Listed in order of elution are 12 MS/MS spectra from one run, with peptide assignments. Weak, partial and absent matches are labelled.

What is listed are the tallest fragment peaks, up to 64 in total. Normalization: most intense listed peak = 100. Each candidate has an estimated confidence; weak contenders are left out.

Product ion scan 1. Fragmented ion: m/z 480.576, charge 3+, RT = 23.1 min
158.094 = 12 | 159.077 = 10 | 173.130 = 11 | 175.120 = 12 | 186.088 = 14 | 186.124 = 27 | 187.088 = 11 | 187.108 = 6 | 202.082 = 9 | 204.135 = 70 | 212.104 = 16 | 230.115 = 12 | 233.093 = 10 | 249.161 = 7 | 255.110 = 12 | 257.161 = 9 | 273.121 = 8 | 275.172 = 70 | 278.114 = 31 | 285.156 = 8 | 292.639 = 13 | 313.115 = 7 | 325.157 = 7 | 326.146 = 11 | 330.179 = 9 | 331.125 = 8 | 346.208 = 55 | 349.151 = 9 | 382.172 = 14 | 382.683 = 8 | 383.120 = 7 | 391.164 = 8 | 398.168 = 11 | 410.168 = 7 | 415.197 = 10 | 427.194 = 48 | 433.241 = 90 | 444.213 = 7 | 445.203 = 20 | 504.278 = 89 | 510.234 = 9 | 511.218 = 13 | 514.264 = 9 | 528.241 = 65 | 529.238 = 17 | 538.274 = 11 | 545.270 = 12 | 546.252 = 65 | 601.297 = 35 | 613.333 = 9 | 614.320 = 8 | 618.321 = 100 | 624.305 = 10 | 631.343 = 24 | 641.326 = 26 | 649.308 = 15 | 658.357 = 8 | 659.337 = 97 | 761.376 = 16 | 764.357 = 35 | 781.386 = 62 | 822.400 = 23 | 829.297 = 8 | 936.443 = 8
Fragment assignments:
- int NA-28, 158.094
- int AS, 159.077
- int NA, 186.088
- y2-18, 186.124
- y2-17, 187.108
- int SN, 202.082
- y2, 204.135
- int ASA-18, 212.104
- int ASA, 230.115
- int NAS-18, 255.110
- y3-18, 257.161
- int NAS, 273.121
- y3, 275.172
- int YN, 278.114
- int NN[Deamidated]T-18, 313.115
- b3, 330.179
- int NN[Deamidated]T, 331.125
- y4, 346.208
- int YNA, 349.151
- y8-17^2+, 382.683
- b4-18, 427.194
- y5, 433.241
- int NN[Deamidated]TI, 444.213
- b4, 445.203
- y6, 504.278
- b5-18, 528.241
- b5, 546.252
- y7-17, 601.297
- y7, 618.321
- a6, 631.343
- b6-18, 641.326
- b6, 659.337
- y8-17, 764.357
- y8, 781.386
- b7, 822.400
- b8, 936.443
Match: KSNN[Deamidated]TIYNASAAGK (70%); else KSN[Deamidated]NTIYNASAAGK (25%)
Localization is not certain.
Protein: Cytochrome f (petA, P23577)

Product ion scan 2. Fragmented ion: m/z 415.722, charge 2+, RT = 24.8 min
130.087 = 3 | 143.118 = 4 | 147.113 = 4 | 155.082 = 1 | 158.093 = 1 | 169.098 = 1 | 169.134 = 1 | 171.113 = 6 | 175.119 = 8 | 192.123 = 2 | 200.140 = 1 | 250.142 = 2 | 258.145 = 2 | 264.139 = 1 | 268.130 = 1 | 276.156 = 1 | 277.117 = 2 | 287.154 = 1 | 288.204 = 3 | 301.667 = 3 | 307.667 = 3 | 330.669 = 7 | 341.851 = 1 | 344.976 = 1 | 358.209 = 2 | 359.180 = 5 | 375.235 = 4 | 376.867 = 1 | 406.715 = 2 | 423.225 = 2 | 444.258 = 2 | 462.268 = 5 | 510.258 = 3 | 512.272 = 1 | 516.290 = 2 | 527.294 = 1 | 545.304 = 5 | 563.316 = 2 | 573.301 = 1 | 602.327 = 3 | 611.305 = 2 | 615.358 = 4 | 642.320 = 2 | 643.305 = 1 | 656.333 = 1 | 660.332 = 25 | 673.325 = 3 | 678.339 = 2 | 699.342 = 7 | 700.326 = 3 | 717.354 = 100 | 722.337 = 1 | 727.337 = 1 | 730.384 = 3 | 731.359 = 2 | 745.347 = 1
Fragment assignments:
- a2, 143.118
- y1-17, 158.093
- b2, 171.113
- y1, 175.119
- b3, 268.130
- y2, 288.204
- y6^2+, 330.669
- y3-17, 358.209
- y7^2+, 359.180
- y3, 375.235
- parent-18^2+, 406.715
- y4-18, 444.258
- y4, 462.268
- y5-18, 545.304
- y5, 563.316
- y6-18, 642.320
- y6-17, 643.305
- b7, 656.333
- y6, 660.332
- y7-18, 699.342
- y7-17, 700.326
- y7, 717.354
Match: LGD[Dehydrated]TSSLR (45%); else LGDT[Dehydrated]SSLR (40%)
Localization is not certain.
Protein: Photosystem II CP47 reaction center protein (psbB, P37255)

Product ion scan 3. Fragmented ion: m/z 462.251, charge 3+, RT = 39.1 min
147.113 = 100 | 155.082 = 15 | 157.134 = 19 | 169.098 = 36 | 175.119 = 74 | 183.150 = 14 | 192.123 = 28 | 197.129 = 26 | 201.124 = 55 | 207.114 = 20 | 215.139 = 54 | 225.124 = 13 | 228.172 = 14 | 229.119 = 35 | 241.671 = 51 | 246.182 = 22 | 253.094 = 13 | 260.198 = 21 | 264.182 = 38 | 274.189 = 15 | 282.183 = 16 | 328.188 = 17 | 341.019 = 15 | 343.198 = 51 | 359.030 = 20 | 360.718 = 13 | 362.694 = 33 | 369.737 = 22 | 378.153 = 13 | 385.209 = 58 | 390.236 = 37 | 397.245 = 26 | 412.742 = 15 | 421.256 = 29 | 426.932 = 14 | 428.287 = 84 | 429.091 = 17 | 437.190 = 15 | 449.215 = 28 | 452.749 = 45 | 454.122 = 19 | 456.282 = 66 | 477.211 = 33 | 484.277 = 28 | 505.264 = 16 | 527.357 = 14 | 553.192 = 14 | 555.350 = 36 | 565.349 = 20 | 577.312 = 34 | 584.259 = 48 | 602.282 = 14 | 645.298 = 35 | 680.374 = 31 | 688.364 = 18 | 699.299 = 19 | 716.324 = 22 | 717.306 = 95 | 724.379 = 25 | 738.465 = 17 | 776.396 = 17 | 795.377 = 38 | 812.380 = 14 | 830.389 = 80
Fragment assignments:
- y1, 147.113
- b2, 228.172
- y2, 246.182
- int DIV, 328.188
- b3, 343.198
- y4, 390.236
- a4, 428.287
- b4, 456.282
- y5, 505.264
- a5, 527.357
- b5, 555.350
- y6-18, 602.282
- y7-18, 699.299
- y7, 717.306
- y8-18, 812.380
- y8, 830.389
Match: VKDIVLN[Ammonia-loss]DDGSVK (75%)

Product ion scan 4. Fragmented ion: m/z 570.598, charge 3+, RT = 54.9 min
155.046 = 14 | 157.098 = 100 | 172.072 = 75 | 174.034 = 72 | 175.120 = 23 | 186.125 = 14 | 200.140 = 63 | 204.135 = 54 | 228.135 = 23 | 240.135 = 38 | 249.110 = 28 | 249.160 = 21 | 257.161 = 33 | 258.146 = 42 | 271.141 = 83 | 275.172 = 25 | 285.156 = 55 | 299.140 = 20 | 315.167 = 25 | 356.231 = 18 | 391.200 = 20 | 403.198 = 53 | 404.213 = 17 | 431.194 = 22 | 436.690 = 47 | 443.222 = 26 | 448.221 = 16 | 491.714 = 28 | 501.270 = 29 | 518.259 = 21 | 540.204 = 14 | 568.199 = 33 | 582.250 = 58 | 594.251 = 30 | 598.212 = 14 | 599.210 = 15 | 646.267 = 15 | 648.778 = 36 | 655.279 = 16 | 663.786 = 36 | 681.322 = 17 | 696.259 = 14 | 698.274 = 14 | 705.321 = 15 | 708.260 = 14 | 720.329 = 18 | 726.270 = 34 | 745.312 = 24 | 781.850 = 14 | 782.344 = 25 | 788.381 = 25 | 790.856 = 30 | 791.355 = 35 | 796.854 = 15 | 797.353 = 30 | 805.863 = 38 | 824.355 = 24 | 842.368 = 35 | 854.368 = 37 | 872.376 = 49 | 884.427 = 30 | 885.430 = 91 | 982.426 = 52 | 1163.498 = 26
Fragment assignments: none made
Match: unknown

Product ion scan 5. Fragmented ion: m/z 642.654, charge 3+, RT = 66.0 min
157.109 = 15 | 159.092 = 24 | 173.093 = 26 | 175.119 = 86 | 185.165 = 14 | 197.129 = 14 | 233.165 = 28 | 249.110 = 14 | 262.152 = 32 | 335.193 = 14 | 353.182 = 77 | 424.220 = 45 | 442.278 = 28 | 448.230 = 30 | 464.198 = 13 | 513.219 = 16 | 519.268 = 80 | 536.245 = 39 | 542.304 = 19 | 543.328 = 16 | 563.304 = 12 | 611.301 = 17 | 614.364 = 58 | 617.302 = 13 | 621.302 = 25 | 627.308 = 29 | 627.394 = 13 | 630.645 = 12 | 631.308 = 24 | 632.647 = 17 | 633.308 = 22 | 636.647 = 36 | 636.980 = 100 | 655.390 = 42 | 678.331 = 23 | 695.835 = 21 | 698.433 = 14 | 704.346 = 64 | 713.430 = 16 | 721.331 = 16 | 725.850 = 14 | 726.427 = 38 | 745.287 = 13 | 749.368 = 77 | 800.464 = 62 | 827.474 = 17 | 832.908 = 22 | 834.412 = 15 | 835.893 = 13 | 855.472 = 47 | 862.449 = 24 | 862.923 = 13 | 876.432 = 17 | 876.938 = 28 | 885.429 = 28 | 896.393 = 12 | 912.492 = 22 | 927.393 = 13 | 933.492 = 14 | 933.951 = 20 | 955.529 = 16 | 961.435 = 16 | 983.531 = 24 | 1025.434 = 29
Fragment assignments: none made
Match: unknown

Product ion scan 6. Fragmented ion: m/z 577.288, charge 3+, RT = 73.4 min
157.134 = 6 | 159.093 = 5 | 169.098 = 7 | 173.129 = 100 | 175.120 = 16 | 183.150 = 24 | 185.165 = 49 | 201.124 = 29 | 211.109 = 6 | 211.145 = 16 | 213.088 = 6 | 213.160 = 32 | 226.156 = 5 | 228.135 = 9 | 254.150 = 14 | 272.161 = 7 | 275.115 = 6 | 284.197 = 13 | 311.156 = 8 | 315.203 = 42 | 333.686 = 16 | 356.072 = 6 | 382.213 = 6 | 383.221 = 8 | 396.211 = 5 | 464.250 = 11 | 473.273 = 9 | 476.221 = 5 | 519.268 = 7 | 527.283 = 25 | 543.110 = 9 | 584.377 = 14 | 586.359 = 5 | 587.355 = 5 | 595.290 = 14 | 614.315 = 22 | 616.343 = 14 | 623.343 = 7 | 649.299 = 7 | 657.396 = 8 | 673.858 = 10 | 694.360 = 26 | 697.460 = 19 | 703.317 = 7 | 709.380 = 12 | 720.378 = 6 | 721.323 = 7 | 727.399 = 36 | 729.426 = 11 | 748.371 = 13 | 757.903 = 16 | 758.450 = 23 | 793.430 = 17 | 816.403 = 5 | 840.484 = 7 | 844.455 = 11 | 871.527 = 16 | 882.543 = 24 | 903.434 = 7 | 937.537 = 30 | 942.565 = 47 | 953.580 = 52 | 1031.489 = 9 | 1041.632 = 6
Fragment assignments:
- imm W, 159.093
- y1, 175.120
- b2-17, 211.109
- b2, 228.135
- y4, 519.268
- y6, 703.317
- y7, 816.403
- y8, 903.434
- y10, 1031.489
Match: VQASLAEGASLSD[Dehydrated]AWSR (15%); else VQASLAEGASLS[Dehydrated]DAWSR (10%); else VQASLAEGAS[Dehydrated]LSDAWSR (5%)
Localization is not certain.

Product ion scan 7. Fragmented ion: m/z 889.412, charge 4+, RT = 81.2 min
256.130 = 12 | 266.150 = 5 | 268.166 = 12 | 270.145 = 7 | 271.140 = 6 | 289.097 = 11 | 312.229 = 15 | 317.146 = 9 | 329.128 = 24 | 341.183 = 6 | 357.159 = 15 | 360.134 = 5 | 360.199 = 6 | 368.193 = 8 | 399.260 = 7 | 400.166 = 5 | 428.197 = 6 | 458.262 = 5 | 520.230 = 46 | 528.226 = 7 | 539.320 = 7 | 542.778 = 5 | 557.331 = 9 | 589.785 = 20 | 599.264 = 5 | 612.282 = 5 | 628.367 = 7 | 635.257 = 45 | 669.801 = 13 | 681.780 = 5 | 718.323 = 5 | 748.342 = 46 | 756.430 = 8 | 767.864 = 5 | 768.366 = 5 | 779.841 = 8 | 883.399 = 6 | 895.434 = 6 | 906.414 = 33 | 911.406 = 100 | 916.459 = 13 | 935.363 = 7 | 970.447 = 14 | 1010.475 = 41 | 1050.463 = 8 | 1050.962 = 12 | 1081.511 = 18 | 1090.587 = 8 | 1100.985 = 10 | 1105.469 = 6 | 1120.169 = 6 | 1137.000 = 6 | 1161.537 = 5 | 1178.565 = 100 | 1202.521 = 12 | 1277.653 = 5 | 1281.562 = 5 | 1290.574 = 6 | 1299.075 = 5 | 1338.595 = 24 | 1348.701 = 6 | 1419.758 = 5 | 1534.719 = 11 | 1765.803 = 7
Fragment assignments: none made
Match: not identified

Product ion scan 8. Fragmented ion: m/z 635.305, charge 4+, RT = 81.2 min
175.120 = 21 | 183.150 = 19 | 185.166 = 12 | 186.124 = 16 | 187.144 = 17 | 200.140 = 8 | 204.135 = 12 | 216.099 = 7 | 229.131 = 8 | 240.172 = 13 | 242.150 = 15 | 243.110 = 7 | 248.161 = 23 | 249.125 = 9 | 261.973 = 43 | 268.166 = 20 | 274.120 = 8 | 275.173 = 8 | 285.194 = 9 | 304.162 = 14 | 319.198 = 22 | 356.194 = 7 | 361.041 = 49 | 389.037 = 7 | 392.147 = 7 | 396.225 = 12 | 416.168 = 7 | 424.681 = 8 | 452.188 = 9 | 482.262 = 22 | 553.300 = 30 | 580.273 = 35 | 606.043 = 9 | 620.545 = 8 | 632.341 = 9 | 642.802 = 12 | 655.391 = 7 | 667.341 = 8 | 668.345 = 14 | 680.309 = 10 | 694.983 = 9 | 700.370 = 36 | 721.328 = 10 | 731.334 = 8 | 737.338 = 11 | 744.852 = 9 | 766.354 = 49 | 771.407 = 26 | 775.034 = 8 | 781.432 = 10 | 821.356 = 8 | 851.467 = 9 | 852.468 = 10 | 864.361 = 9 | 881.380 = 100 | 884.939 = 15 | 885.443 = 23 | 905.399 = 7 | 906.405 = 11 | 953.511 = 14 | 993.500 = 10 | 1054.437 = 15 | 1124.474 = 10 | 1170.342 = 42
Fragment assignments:
- a3, 240.172
- y2, 248.161
- b3, 268.166
- y3, 319.198
- int LQN, 356.194
- b4, 396.225
- y4, 482.262
- y5, 553.300
- b12^2+, 642.802
- y6, 700.370
- y7, 771.407
- y8, 885.443
- y17-17^2+, 906.405
Match: GPLQNLSDHLANPGTNNAFAYATK, carrying an aluminium ion in place of three protons (+23.958 Da) at an undetermined site (40%)

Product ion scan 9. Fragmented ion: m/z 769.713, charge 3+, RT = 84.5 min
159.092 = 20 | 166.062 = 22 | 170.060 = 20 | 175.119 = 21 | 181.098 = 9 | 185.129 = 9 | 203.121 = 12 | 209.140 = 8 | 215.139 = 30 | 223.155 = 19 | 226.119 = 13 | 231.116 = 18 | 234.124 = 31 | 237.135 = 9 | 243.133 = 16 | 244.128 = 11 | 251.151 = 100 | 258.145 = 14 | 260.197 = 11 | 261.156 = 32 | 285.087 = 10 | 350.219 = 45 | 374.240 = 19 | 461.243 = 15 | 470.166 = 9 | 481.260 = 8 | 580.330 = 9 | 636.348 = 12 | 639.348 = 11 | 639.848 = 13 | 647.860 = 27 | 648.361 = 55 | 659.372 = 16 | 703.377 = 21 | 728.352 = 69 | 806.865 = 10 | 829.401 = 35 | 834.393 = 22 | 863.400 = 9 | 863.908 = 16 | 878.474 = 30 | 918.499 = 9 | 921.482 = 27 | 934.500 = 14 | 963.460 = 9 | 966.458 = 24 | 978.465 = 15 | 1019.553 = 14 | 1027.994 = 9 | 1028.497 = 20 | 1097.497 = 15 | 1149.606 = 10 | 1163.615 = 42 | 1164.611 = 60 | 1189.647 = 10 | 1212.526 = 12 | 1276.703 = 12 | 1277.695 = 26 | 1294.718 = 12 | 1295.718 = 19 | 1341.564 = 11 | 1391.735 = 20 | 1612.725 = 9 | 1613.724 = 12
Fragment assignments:
- y1, 175.119
- a2, 223.155
- b2, 251.151
- b3, 350.219
- b4, 481.260
- b5, 580.330
- y7, 728.352
- y15^2+, 806.865
- y8, 829.401
- y16^2+, 863.400
- y16^2+ isotope, 863.908
- y9, 966.458
- y18^2+, 978.465
- y19^2+, 1027.994
- y19^2+ isotope, 1028.497
- y10, 1097.497
- y11, 1212.526
- y12, 1341.564
- y15, 1612.725
- y15 isotope, 1613.724
Match: LHVMVLGTLEDMHTPNMGGPR via the M+2 peak (99%)
Molecular formula: C98H161N29O29S3 | Protein: Ferroxidase-like protein (FOX1, Q8LL91)

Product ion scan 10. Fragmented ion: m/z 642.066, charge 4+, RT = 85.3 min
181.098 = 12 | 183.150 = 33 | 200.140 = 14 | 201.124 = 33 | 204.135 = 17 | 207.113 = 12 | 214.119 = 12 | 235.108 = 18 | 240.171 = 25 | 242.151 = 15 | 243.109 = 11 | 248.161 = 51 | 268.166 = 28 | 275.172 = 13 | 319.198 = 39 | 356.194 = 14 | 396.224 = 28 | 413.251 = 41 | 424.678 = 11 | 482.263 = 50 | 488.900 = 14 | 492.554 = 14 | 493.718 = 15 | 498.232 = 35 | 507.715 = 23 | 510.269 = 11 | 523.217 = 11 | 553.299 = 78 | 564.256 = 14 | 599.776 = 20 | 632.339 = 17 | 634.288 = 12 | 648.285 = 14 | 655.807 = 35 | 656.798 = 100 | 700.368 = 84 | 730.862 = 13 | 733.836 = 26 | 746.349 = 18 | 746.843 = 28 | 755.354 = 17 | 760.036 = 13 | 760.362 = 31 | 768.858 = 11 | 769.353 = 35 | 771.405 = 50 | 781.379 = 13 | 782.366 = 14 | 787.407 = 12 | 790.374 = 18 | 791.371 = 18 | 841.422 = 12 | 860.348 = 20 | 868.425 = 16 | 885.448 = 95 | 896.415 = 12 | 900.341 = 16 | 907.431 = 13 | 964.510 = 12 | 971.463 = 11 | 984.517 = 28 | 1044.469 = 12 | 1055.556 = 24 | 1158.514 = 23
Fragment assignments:
- int AY-28, 207.113
- int VN, 214.119
- int AY, 235.108
- a3, 240.171
- int IQ, 242.151
- int QN, 243.109
- y2, 248.161
- b3, 268.166
- y3, 319.198
- int IQN, 356.194
- b4, 396.224
- y4, 482.263
- b9^2+, 507.715
- b5, 510.269
- y5, 553.299
- b10^2+, 564.256
- b11^2+, 599.776
- b12-17^2+, 648.285
- b12^2+, 656.798
- y6, 700.368
- b14-18^2+, 746.843
- y7, 771.405
- b15-18^2+, 782.366
- b15^2+, 791.371
- y8-17, 868.425
- y8, 885.448
- y9, 984.517
- y10, 1055.556
Match: GPIQNLDDHLANPTAVNAFAYATK plus an aluminium ion in place of three protons (+23.958 Da), site not determined (90%)

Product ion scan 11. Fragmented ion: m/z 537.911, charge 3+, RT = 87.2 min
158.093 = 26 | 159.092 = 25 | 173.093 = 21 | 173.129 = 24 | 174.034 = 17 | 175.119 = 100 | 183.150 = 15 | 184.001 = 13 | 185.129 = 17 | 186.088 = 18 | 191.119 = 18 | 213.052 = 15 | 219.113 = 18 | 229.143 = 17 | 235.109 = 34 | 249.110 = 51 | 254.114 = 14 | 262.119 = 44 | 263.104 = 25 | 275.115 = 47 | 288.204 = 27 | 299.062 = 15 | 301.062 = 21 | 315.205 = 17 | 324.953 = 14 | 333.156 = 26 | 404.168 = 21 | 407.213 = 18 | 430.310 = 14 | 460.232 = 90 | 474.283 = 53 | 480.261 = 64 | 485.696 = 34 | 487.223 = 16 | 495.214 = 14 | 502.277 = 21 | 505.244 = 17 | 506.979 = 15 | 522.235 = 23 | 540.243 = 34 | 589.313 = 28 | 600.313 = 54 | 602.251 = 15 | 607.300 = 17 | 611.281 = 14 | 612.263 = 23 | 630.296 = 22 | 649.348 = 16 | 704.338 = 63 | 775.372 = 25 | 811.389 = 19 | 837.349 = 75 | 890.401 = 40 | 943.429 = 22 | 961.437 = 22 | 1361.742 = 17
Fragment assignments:
- y1-17, 158.093
- imm W, 159.092
- y1, 175.119
- y2, 288.204
- b3, 460.232
- y3, 474.283
- y4, 589.313
- b4, 607.300
- y5, 704.338
- y6, 775.372
- b6, 837.349
- y7, 890.401
Match: RTW[Oxidation]FDDADDWLR (70%)

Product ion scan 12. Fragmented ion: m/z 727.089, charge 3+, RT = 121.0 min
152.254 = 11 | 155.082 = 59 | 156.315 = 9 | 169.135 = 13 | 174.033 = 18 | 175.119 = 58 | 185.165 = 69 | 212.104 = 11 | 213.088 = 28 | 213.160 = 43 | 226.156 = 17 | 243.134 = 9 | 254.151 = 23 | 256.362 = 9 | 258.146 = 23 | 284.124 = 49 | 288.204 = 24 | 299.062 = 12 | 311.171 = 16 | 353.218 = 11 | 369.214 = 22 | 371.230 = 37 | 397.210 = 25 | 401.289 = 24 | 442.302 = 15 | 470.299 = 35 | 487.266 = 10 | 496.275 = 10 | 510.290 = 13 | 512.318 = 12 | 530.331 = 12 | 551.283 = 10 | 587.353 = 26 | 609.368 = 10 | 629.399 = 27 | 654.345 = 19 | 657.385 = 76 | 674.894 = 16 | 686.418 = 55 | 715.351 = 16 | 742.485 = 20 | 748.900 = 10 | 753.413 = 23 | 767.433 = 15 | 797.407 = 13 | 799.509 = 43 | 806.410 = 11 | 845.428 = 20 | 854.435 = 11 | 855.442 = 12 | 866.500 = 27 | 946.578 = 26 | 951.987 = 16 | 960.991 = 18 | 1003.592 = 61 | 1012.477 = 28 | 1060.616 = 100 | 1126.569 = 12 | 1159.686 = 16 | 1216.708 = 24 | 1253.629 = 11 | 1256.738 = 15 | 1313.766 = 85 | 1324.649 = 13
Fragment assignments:
- int PG, 155.082
- y1, 175.119
- a2, 185.165
- int PD, 213.088
- b2, 213.160
- int GVP, 254.151
- int VTG, 258.146
- int PDA, 284.124
- y2, 288.204
- int PGVG, 311.171
- b4-18, 353.218
- b4, 371.230
- int PDAI, 397.210
- y3, 401.289
- a5, 442.302
- b5, 470.299
- int PDAIPG, 551.283
- y4, 587.353
- y12^2+, 657.385
- y5, 686.418
- b8, 753.413
- y6, 799.509
- b9, 866.500
- y7, 946.578
- y8, 1003.592
- y9, 1060.616
- y10, 1159.686
- y11, 1216.708
- y12, 1313.766
Match: IVTGVPDAIPGVGGFIVE[Carbamidomethyl]LLR (70%)

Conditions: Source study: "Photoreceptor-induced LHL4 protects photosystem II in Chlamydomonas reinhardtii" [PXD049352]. Organism(s): Chlamydomonas reinhardtii. Mildly lysed cells crosslinked with DMTMM, thylakoids purified and separated by BN-PAGE; LHL4 bands excised, re-crosslinked, in-gel digested; 180 min LC gradient, Orbitrap Exploris 480, stepped HCD, charge 3-8. Enzymatic digestion was performed using trypsin. MS used: Orbitrap Exploris 480.